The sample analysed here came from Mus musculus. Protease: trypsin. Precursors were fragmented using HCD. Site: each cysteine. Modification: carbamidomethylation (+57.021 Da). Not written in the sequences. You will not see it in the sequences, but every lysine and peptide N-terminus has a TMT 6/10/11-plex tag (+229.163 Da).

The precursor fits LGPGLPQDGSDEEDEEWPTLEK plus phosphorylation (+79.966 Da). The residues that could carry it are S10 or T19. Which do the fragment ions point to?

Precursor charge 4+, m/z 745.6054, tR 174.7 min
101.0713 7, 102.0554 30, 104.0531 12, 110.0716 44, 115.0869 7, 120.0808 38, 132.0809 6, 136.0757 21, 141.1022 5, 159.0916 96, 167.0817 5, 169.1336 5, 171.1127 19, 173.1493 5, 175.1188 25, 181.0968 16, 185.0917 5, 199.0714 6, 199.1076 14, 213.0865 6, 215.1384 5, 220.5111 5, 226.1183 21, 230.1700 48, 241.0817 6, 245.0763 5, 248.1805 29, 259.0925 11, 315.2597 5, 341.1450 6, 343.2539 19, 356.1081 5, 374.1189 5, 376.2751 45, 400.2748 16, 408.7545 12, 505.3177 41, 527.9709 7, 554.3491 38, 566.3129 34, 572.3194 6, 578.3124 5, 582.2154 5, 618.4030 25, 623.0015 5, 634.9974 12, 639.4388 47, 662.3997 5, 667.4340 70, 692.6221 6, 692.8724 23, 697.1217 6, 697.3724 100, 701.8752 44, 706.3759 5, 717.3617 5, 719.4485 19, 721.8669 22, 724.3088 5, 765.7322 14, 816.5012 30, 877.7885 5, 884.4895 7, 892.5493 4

The observation of y7++ at 566.3129, y4 at 719.4485 and y5 at 816.5012 is consistent with S10 and inconsistent with T19. S10 is the site: LGPGLPQDGS[Phospho]DEEDEEWPTLEK.

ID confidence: very high, 99%
Ion assignments:
101.0713	Q immonium
102.0554	E immonium
159.0916	W immonium
230.1700	cleaved tag
315.2597	a1
341.1450	int PQD
343.2539	b1
356.1081	int DEE-H2O
374.1189	int DEE
376.2751	y1
400.2748	b2
408.7545	y5++
505.3177	y2
554.3491	b4
566.3129	y7++
618.4030	y3
639.4388	a5
667.4340	b5
719.4485	y4
816.5012	y5
892.5493	b7